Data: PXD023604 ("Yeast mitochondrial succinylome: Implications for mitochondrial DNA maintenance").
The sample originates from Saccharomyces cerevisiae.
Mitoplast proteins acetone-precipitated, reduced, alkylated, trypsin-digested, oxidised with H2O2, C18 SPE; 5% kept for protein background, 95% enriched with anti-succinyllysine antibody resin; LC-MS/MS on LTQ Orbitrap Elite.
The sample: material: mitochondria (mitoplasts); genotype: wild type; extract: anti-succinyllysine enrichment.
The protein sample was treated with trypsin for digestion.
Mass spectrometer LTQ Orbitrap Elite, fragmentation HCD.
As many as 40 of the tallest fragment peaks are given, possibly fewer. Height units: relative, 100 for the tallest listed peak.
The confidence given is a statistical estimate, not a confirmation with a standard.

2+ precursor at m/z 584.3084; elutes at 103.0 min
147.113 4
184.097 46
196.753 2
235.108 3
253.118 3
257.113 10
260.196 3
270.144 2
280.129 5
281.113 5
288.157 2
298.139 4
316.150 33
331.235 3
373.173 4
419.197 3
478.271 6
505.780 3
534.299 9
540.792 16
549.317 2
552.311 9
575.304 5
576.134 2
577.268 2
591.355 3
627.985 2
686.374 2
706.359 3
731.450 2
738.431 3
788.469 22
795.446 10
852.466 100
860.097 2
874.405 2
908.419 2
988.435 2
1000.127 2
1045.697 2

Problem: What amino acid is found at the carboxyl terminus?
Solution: The residue is lysine (K).

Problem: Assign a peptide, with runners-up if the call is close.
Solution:
1. SK[Succinyl]GGFIM[Oxidation]ALK, probability 99%

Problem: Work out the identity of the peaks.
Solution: 147.11 [y1], 260.20 [y2], 280.13 [b5-18^2], 288.16 [a2], 298.14 [b2-18], 316.15 [b2], 331.24 [y3], 373.17 [b3], 419.20 [b7^2], 478.27 [y4], 540.79 [y9^2], 552.31 [p-64^2], 575.30 [p-18^2], 577.27 [b5], 591.36 [y5], 731.45 [y7-64], 738.43 [y6], 788.47 [y8-64], 795.45 [y7], 852.47 [y8], 908.42 [b8]